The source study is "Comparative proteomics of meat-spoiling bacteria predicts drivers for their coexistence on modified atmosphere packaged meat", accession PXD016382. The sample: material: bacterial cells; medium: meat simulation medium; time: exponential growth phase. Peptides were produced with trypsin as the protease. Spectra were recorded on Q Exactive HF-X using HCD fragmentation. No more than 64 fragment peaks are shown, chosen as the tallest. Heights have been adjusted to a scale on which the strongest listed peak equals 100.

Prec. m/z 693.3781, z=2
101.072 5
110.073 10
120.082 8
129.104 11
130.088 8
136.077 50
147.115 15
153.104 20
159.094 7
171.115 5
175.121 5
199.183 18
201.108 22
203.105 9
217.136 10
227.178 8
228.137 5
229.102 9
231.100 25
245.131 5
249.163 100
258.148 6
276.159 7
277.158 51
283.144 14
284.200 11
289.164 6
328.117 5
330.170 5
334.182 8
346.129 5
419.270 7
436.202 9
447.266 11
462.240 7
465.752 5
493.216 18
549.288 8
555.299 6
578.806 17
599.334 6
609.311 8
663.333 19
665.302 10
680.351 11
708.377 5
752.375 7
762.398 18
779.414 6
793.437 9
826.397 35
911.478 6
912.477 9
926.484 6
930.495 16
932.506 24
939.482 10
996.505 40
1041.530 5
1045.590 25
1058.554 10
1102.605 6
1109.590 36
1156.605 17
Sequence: YILGLYNLM[Oxidation]NR
Est. probability: 0.99
Formula: C63H100N16O17S; Matched intensity: 58%; Measured neutral mass: 1384.742 Da
Fragment matches:
249.163 → a2
277.158 → b2
136.077 → immonium Y
996.505 → y8
1109.590 → y9
826.397 → y6
1045.590 → y9-CH4SO
932.506 → y8-CH4SO
663.333 → y5
762.398 → y6-CH4SO
199.183 → internal IL-CO
447.266 → b4
284.200 → internal ILG
939.482 → y7
436.202 → y3
334.182 → internal GLY
227.178 → internal IL
549.288 → y4
419.270 → a4
599.334 → y5-CH4SO
555.299 → y9++
289.164 → y2
228.137 → internal NL
171.115 → internal LG
175.121 → y1